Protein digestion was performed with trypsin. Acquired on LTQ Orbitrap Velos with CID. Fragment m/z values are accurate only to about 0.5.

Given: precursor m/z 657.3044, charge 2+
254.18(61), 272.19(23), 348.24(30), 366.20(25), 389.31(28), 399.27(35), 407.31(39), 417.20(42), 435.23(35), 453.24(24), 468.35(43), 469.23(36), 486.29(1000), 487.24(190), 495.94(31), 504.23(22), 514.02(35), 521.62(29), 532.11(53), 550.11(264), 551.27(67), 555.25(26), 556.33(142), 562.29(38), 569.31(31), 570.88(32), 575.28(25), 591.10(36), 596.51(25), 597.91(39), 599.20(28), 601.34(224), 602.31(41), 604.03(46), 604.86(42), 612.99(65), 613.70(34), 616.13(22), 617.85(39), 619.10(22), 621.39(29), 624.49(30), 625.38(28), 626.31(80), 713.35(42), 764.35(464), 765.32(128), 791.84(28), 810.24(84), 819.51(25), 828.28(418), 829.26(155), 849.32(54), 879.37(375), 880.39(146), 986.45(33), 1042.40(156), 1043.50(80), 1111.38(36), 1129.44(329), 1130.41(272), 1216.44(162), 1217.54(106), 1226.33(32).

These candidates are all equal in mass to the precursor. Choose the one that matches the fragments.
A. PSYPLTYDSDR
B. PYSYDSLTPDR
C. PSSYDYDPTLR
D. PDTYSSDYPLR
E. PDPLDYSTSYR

Result: C, PSSYDYDPTLR. Count the b and y ions that match: 4 for A, 5 for B, 14 for C, 2 for D and 3 for E.

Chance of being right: 99%
Identified fragments:
486.29 y4
764.35 y6
828.28 b7
879.37 y7
1129.44 y9
1130.41 y9 isotope
550.11 b5
601.34 y5
487.24 y4 isotope
1216.44 y10
1042.40 y8
829.26 b7 isotope
880.39 y7 isotope
556.33 y9-H2O++
765.32 y6 isotope
1217.54 y10 isotope
810.24 b7-H2O
1043.50 y8 isotope
551.27 b5 isotope
254.18 b3-H2O
532.11 b5-H2O
713.35 b6
417.20 b4-H2O
602.31 y5 isotope
435.23 b4
389.31 y3
272.19 b3